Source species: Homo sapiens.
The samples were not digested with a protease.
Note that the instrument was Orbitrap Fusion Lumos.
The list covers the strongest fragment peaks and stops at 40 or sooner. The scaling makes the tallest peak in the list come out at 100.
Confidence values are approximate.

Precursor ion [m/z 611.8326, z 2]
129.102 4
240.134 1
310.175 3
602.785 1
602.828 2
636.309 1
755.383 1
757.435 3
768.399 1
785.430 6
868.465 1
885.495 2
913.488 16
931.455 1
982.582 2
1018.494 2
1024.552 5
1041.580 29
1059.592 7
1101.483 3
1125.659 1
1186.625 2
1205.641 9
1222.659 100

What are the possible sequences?
(pyro)-QEKRFIQKY
Est. probability: 99%

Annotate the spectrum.
y2 at 310.175 | y7 at 982.582 | b6 at 785.430 | b7 at 913.488 | b8 at 1041.580 | b6-NH3 at 768.399 | b8-NH3 at 1024.552 | a6 at 757.435 | a7 at 885.495 | precursor-H2O^2 at 602.828 | precursor at 1222.659